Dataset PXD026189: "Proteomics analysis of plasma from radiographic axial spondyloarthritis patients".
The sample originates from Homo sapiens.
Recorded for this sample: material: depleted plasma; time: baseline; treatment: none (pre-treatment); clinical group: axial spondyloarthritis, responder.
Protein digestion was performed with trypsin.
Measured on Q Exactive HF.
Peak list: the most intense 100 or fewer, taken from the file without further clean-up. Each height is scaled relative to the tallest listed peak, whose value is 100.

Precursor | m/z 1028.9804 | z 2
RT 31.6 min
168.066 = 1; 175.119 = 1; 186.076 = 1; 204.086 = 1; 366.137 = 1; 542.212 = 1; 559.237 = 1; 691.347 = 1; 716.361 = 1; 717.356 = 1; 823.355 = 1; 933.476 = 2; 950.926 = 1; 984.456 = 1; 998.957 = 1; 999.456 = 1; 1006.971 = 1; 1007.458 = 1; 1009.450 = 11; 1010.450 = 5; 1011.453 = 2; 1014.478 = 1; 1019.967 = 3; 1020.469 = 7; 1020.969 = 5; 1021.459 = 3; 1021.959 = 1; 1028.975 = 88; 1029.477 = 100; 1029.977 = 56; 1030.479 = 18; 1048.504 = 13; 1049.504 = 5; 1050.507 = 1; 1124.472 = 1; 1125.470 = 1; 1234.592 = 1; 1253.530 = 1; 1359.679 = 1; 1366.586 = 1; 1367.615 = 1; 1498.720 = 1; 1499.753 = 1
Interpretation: VGSQYRLEDSVTYHC(cam)SR - 99%
PTMs: carbamidomethylation on C15 | Chemical formula: C86H133N27O30S | Precursor mass error: +1.5 ppm | Bond coverage: 8 of 16 | From protein: Complement factor B (CFB, P00751) | Measured neutral mass: 2055.946 Da
Matched peaks:
  1029.477 precursor²⁺ 13C
  1028.975 precursor²⁺
  1029.977 precursor²⁺ 13C2
  1030.479 precursor²⁺ 13C3
  1048.504 b9
  1009.450 y8
  1020.469 precursor-NH3²⁺
  1049.504 b9 13C
  1020.969 precursor-NH3²⁺ 13C
  1010.450 y8 13C
  1019.967 precursor-H2O²⁺
  1011.453 y8 13C2
  933.476 b8
  1498.720 b13
  175.119 y1
  1050.507 b9 13C2
  1366.586 y11
  691.347 b6
  1125.470 y9 13C
  823.355 y6
  950.926 y15²⁺
  1124.472 y9
  1253.530 y10
  559.237 y4
  1234.592 b11
  542.212 y4-NH3